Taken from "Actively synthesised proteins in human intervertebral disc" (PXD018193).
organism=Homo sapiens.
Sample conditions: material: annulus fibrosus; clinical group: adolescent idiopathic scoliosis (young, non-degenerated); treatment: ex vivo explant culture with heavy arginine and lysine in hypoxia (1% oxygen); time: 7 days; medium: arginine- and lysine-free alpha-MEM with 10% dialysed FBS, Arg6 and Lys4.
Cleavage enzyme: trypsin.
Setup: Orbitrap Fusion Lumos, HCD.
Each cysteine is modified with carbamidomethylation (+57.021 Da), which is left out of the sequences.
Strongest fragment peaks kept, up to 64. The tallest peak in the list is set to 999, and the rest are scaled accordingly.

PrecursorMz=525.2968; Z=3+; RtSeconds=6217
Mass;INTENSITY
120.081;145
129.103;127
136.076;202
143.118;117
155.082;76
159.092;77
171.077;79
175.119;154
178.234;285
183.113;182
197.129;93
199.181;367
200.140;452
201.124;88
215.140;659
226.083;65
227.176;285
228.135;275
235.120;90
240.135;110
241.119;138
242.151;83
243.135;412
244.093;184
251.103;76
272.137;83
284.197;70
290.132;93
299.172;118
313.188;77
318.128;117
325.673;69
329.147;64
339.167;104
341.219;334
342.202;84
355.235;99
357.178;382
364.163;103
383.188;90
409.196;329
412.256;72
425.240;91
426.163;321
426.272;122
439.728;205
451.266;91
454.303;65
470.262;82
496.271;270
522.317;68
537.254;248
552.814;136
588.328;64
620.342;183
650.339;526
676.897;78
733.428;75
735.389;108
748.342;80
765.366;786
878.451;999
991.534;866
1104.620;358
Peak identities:
m/z 175.119: y1
m/z 199.181: int(LL-CO)
m/z 200.140: int(NL-CO)
m/z 215.140: a2
m/z 226.083: int(EN-H2O)
m/z 227.176: int(LL)
m/z 228.135: int(NL)
m/z 242.151: int(LQ)
m/z 243.135: b2
m/z 244.093: int(EN)
m/z 272.137: y2
m/z 325.673: y5++
m/z 339.167: b3-H2O
m/z 341.219: int(NLL)
m/z 342.202: int(LLD)
m/z 357.178: b3
m/z 383.188: y6++
m/z 409.196: y3
m/z 439.728: y7++
m/z 454.303: int(NLLL)
m/z 470.262: b4
m/z 496.271: y8++
m/z 537.254: y4
m/z 552.814: y9++
m/z 650.339: y5
m/z 748.342: y6-NH3
m/z 765.366: y6
m/z 878.451: y7
m/z 991.534: y8
m/z 1104.620: y9
Peptide matches:
1. LENLLLLDLQHN[Ammonia-loss]R [70%]
Measured neutral mass: 1572.869 Da